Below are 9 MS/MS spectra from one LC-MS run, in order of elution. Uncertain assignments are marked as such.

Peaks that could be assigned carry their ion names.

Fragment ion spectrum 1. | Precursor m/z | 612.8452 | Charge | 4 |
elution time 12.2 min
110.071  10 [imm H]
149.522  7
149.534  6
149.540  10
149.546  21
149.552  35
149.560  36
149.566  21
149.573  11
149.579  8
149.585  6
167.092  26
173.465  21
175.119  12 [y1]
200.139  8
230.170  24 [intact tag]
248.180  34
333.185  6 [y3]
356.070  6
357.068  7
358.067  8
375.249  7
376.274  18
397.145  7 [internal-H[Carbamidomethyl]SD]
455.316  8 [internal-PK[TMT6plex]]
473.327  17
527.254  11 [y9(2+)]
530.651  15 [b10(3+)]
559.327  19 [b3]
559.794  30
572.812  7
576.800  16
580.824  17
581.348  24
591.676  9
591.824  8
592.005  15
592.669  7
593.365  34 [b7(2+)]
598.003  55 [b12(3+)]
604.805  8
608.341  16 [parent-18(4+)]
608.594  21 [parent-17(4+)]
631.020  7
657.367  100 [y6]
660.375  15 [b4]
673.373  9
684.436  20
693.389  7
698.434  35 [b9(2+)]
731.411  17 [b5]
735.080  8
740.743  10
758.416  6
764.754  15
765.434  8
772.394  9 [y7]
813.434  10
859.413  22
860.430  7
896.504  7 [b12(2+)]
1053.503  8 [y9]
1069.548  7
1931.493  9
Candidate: [TMT6plex]-TIDTAPK[TMT6plex]PIH[Carbamidomethyl]SDPQVASR [0.90]
Chemical formula: C101[13C]8H180N28[15N]2O33; Error: -0.9 ppm; Cleavages seen: 10 of 17; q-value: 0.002; Protein's organism: Chaetomium thermophilum; Neutral mass: 2447.352 Da; Stretches of unproven order: T1-D3, P6-K7, P8-I9, P13-V15, A16-S17

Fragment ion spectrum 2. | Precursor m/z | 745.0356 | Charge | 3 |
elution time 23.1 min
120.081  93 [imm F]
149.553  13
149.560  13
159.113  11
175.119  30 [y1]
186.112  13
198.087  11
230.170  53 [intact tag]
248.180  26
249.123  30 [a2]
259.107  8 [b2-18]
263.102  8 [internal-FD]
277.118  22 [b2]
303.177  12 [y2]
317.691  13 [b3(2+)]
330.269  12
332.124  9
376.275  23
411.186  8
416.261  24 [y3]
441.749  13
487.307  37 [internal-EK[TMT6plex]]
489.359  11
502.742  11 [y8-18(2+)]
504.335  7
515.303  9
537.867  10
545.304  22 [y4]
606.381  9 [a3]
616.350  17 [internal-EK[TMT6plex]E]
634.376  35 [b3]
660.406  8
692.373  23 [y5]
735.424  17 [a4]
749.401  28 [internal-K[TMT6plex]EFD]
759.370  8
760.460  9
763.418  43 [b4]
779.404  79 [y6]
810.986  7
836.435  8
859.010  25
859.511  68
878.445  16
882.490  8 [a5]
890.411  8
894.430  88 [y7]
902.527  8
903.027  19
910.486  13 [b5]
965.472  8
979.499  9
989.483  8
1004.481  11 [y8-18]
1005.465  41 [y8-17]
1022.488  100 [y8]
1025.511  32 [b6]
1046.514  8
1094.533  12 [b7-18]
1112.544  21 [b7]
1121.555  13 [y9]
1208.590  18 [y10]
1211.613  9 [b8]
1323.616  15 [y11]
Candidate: FEK[TMT6plex]EFDSVQDSFELQR [0.99]
Chemical formula: C97[13C]4H150N23[15N]O33; Error: -2.3 ppm; Cleavages seen: 14 of 15; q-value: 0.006; Protein's organism: Chaetomium thermophilum; Neutral mass: 2232.085 Da; Stretches of unproven order: F1-E2

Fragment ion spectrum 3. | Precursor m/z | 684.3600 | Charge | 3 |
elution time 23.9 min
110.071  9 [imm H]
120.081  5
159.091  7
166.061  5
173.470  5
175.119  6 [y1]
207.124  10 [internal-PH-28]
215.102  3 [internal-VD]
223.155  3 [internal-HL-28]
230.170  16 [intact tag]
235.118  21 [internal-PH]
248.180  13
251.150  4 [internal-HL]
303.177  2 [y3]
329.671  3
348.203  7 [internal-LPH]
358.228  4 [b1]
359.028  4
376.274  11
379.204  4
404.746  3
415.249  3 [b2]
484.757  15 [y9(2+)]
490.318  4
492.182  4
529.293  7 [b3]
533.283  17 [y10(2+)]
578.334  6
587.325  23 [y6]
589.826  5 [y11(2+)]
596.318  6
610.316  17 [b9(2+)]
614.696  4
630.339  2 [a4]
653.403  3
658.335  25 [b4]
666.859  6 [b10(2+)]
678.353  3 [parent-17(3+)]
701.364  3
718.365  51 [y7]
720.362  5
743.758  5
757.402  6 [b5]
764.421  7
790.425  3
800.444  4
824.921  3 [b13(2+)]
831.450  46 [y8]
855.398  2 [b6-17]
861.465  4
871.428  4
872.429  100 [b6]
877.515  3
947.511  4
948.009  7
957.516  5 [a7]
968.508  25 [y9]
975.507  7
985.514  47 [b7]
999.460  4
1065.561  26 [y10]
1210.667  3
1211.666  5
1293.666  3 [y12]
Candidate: [TMT6plex]-QGNEVDLPHLMGQVAGR with an M+1 precursor [0.99]
Chemical formula: C84[13C]4H145N26[15N]O27S; Cleavages seen: 14 of 16; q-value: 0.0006; Protein's organism: Chaetomium thermophilum; Neutral mass: 2050.058 Da (M+1 peak); Stretches of unproven order: G12-Q13, A15-G16

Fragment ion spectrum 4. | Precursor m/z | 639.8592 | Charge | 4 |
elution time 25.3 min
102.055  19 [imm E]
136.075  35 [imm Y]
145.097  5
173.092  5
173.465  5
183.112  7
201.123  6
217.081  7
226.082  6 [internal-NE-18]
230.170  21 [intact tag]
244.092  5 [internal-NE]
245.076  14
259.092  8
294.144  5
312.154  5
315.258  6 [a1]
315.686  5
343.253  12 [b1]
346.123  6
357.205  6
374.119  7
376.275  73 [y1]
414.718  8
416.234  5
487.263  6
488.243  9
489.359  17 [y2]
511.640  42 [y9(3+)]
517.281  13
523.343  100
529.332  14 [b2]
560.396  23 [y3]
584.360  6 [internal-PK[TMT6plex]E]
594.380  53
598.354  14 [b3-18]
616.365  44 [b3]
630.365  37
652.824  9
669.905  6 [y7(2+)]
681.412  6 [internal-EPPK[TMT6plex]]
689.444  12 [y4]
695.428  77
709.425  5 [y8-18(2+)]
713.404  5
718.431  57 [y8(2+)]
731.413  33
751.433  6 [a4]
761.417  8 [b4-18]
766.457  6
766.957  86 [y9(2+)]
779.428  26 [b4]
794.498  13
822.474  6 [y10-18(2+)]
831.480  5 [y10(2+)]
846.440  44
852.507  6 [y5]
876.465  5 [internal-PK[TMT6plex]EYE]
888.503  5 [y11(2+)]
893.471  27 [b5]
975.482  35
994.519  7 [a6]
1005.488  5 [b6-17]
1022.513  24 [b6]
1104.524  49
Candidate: [TMT6plex]-IWSYNEPPK[TMT6plex]EYEAIK[TMT6plex] with an M+2 precursor [0.99]
Chemical formula: C112[13C]12H187N22[15N]3O32; Cleavages seen: 13 of 14; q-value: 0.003; Protein's organism: Chaetomium thermophilum; Neutral mass: 2555.408 Da (M+2 peak); Stretches of unproven order: K9-E10

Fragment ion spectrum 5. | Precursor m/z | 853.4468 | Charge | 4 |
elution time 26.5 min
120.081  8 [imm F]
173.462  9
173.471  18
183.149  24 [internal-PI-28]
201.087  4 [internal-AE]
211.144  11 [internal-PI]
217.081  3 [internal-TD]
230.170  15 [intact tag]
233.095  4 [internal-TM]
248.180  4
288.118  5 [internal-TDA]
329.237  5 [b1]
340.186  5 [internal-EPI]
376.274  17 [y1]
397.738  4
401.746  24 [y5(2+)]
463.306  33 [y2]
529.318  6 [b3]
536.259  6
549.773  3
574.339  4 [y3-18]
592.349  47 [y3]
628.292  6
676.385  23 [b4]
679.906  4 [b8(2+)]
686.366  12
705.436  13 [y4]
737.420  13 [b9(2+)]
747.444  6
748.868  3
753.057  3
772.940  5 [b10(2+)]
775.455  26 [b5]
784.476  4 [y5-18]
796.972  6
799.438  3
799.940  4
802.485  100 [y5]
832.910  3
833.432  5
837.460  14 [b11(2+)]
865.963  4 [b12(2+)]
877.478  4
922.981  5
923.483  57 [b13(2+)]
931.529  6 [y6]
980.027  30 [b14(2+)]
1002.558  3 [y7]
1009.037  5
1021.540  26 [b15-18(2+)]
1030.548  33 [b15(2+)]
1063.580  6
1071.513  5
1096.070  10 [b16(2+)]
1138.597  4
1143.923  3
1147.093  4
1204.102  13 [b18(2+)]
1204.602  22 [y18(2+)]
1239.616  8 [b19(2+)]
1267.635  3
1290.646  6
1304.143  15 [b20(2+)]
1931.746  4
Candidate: [TMT6plex]-VAEFVPEK[TMT6plex]DAEGDITMTDAEPIESK[TMT6plex] with an M+2 precursor [0.99]
Chemical formula: C141[13C]12H245N30[15N]3O51S; Cleavages seen: 21 of 24; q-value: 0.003; Protein's organism: Chaetomium thermophilum; Neutral mass: 3409.758 Da (M+2 peak); Stretches of unproven order: A2-E3, P6-E7, T17-D18

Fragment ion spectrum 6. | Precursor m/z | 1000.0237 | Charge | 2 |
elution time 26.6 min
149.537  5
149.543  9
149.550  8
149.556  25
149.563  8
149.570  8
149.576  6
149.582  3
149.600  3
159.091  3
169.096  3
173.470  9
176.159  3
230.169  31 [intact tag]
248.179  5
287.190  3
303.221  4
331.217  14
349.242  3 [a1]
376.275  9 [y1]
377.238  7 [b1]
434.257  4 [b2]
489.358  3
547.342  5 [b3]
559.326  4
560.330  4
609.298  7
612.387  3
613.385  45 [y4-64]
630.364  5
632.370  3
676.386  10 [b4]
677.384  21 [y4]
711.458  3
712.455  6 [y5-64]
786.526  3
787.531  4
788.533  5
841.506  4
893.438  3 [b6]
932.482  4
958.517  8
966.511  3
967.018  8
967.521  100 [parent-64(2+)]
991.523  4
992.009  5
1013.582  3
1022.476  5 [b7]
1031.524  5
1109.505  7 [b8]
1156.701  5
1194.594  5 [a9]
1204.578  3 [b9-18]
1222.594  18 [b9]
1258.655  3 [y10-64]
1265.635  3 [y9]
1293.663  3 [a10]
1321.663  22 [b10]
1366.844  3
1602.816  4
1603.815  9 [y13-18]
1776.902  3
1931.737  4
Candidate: [TMT6plex]-FGLEGC[Carbamidomethyl]ESLVPGM[Oxidation]K[TMT6plex] with an M+1 precursor [0.95]
Chemical formula: C82[13C]8H146N18[15N]2O26S2; Cleavages seen: 11 of 13; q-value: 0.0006; Protein's organism: Chaetomium thermophilum; Neutral mass: 1998.033 Da (M+1 peak); Stretches of unproven order: P11-M13

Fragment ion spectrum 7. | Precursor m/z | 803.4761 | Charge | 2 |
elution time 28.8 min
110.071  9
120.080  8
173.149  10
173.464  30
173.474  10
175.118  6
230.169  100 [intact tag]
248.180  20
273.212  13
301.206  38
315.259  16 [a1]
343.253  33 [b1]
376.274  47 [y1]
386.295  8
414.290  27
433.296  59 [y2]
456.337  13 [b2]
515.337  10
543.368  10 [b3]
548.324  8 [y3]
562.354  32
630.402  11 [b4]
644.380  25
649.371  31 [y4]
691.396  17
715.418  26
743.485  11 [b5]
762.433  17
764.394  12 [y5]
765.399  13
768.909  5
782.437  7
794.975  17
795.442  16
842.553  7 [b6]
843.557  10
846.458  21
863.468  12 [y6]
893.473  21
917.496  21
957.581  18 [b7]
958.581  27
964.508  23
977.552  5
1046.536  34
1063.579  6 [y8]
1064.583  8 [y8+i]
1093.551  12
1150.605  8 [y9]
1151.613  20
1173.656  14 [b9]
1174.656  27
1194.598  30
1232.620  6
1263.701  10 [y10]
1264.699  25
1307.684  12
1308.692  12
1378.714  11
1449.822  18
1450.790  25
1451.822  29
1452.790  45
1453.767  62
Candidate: [TMT6plex]-ILSSLVDTN[Deamidated]GK[TMT6plex] [0.99]
Chemical formula: C65[13C]8H126N14[15N]2O23; Error: -0.9 ppm; Cleavages seen: 10 of 10; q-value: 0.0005; Protein's organism: Chaetomium thermophilum; Neutral mass: 1604.938 Da; Stretches of unproven order: none

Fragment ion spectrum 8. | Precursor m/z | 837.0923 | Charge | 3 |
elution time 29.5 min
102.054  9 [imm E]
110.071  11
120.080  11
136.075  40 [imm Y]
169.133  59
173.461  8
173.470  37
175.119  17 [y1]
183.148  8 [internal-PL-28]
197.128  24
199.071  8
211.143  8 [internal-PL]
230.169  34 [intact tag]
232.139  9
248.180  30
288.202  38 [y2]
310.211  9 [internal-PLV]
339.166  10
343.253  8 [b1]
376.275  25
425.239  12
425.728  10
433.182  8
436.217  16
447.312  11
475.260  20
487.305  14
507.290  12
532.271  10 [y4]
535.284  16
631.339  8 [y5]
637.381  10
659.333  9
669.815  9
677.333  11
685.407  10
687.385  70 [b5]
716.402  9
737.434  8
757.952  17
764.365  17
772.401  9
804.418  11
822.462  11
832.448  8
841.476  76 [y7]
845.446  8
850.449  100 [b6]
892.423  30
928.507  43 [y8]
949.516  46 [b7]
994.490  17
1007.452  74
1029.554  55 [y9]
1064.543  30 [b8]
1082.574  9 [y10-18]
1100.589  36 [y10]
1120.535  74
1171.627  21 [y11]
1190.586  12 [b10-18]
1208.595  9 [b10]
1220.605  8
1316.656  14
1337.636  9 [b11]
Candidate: [TMT6plex]-LTAGDYVDGSEAATSPLVEDLR with an M+1 precursor [0.99]
Chemical formula: C105[13C]4H175N26[15N]O40; Cleavages seen: 15 of 21; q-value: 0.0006; Protein's organism: Chaetomium thermophilum; Neutral mass: 2508.255 Da (M+1 peak); Stretches of unproven order: T2-D5, G9-S10, P16-L17, E19-D20

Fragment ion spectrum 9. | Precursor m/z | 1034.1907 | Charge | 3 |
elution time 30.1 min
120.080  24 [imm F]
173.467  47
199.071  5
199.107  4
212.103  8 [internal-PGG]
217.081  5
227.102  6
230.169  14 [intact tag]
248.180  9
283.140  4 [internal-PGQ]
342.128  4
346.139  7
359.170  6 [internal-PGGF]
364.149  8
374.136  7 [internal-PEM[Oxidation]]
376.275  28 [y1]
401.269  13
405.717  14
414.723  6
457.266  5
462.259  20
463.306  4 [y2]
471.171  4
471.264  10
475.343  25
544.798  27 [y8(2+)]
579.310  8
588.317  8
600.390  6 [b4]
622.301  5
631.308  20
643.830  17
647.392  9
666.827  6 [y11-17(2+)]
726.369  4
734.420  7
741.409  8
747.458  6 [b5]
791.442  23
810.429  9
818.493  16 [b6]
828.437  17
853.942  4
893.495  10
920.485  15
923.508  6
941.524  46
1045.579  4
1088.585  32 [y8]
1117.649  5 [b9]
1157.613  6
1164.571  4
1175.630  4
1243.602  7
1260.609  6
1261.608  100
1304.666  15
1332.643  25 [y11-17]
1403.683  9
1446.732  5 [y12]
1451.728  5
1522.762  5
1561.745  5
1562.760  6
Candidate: [TMT6plex]-ISAVFAPTTPEM[Oxidation]YPGGFPGQEVDSK[TMT6plex] with an M+1 precursor [0.80]
Neutral mass: 3099.550 Da (M+1 peak)

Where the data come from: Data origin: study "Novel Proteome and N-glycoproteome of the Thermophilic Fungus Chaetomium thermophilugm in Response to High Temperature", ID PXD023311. In terms of species, the sample is from Thermochaetoides thermophila. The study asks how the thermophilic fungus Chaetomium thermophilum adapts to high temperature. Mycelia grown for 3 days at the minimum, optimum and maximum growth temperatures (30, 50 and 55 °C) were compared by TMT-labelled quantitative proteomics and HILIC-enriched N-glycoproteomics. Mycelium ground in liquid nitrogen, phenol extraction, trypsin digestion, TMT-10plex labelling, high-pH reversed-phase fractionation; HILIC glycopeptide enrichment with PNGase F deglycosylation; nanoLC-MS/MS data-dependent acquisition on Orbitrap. Experimental condition: strain: CGMCC 3.17990; material: mycelium; medium: CCM medium; time: 3 days growth; temperature: 30, 50 and 55 °C mixed in one TMT set; fraction: 5. Peptides were generated by digestion with trypsin. Fragment spectra were generated by HCD and measured on Q Exactive Plus.